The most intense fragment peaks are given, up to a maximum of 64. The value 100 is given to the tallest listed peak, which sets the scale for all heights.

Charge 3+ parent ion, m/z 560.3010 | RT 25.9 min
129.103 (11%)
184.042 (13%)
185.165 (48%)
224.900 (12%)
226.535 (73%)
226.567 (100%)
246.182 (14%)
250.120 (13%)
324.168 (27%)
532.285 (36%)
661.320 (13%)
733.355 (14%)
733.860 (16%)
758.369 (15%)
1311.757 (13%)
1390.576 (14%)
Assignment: VIVSHIGTNPETQRQ, probability 90%
Mods: none
Theoretical neutral mass: 1677.8798 Da
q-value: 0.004
Observed mass: 1677.881 Da
Termini: one end was not made by the enzyme
Stretches of unproven order: V1-I2, V3-N9, T12-Q15
Marked peaks: 185.17: a2, 532.29: y4, 324.17: internal VSH, 733.86: y13 2+, 758.37: y6, 661.32: y5

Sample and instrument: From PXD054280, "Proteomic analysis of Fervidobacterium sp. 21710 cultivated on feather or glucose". Recorded for this sample: organism: Fervidobacterium sp; strain: DSM 21710; genome: CP126500. Digestion of the proteins employed trypsin. Instrument used: Orbitrap Exploris 480.